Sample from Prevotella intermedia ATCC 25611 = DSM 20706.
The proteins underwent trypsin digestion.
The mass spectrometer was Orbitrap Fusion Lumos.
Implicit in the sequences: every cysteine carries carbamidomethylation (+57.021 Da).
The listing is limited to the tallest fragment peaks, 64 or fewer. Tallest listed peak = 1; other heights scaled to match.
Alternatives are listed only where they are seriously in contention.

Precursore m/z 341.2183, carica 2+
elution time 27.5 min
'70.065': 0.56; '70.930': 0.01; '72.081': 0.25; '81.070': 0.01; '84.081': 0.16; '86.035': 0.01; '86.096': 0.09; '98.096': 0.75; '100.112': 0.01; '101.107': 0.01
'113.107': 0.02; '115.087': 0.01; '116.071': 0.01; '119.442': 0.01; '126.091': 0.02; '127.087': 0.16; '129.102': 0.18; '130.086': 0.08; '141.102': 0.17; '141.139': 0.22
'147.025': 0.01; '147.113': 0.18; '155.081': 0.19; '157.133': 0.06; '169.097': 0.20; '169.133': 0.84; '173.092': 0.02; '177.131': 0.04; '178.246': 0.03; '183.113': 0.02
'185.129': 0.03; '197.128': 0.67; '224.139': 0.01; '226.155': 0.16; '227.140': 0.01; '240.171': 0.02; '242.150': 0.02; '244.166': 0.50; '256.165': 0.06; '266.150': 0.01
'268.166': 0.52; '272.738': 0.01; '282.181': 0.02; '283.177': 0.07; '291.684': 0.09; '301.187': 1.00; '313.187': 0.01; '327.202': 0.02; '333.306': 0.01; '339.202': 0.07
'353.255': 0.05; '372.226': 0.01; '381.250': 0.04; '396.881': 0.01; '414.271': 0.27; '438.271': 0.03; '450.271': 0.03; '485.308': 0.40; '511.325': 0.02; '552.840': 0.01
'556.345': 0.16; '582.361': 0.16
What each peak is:
147.11,y(1)
244.17,y(2)
301.19,y(3)
414.27,y(4)
485.31,y(5)
556.35,y(6)
126.09,b(1)
197.13,b(2)
268.17,b(3)
381.25,b(4)
438.27,b(5)
129.10,y(1)-H2O
130.09,y(1)-NH3
226.16,y(2)-H2O
227.14,y(2)-NH3
283.18,y(3)-H2O
98.10,a(1)
169.13,a(2)
240.17,a(3)
353.26,a(4)
127.09,internal GP-CO
155.08,internal GP
157.13,internal AI-CO
185.13,internal AI
242.15,internal AIG
256.17,internal AAI
313.19,internal AAIG
339.20,internal AIGP
70.07,Imm-P
72.08,Imm-V
84.08,Imm-K-NH3
86.10,Imm-L/I
101.11,Imm-K
Peptide call: [Delta:H(2)C(2)]-VAAIGPK
Conf.: 0.85
Mods: an acetaldehyde adduct on the N-terminus
Calculated mass: 680.4221 Da
Matched intensity: 86%
Cleavages seen: 6 of 6
Order taken from the database: none